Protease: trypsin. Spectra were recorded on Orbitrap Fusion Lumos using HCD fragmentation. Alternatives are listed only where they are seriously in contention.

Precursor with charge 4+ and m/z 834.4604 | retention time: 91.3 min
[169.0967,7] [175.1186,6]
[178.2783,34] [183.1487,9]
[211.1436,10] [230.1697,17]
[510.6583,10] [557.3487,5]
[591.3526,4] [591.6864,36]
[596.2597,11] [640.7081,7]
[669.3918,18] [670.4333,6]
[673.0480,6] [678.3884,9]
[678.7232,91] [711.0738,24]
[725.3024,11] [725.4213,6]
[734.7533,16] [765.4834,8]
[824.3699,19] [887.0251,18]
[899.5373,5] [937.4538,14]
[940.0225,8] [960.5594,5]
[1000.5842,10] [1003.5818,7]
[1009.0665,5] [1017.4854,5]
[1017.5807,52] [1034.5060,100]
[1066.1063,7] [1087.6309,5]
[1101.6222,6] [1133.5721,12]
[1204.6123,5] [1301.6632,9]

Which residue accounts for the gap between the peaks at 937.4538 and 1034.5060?
The difference is 97.0522, which corresponds to proline (P), residue mass 97.0528.

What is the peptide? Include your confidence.
(tmt)-QAK(tmt)ALSK(tmt)DQDFNPAVPLVENFC(cam)R
Probability: 99%

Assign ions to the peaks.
[(169.0967, "int PA"), (175.1186, "y1"), (183.1487, "int PL-CO"), (211.1436, "int PL"), (230.1697, "whole tag"), (510.6583, "b8+++"), (591.6864, "b10+++"), (596.2597, "y4"), (640.7081, "b11+++"), (678.7232, "b12+++"), (711.0738, "b13+++"), (725.3024, "y5"), (734.7533, "b14+++"), (765.4834, "b8++"), (824.3699, "y6"), (887.0251, "b10++"), (937.4538, "y7"), (960.5594, "b11++"), (1009.0665, "b12-NH3++"), (1017.4854, "y8-NH3"), (1017.5807, "b12++"), (1034.5060, "y8"), (1066.1063, "b13++"), (1101.6222, "b14++"), (1133.5721, "y9"), (1204.6123, "y10"), (1301.6632, "y11")]

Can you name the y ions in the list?
y1, y4, y5, y6, y7, y8, y9, y10 and y11.

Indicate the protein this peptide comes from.
Prothrombin (F2, A0A8C0SEK6, Canis lupus), residues 241 to 263.

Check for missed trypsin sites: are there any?
The enzyme failed to cut after K3 and K7, giving a count of 2.